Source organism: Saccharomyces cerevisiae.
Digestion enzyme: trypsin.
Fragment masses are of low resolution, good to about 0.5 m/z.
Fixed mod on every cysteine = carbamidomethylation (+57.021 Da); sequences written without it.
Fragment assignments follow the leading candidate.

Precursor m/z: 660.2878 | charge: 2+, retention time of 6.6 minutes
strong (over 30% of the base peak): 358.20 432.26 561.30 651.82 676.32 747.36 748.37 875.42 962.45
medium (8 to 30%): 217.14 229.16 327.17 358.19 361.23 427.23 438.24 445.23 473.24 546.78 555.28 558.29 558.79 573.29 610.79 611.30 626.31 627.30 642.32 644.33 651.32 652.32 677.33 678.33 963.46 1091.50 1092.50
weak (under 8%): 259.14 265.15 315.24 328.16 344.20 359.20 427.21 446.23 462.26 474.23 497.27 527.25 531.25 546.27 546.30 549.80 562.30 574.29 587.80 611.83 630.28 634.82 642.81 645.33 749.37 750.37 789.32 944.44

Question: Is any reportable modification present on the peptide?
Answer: Modifications to report: none.

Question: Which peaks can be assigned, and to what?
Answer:
- 229.16: b2
- 344.20: y3-NH3
- 358.20: b3
- 359.20: b3 isotope
- 361.23: y3
- 427.23: b4-H2O
- 432.26: y4
- 438.24: y8 2+
- 445.23: b4
- 446.23: b4 isotope
- 546.27: y10 2+
- 555.28: b5-H2O
- 558.29: b10 2+
- 561.30: y5
- 562.30: y5 isotope
- 573.29: b5
- 574.29: b5 isotope
- 610.79: y11 2+
- 626.31: b6-H2O
- 627.30: b6-NH3
- 644.33: b6
- 645.33: b6 isotope
- 651.32: parent-H2O 2+
- 676.32: y6
- 677.33: y6 isotope
- 747.36: y7
- 748.37: y7 isotope
- 875.42: y8
- 944.44: y9-H2O
- 962.45: y9
- 963.46: y9 isotope
- 1091.50: y10
- 1092.50: y10 isotope

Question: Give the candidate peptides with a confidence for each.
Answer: VEESQADEARGE
Conf.: confident, 99%
Lower-ranked matches: none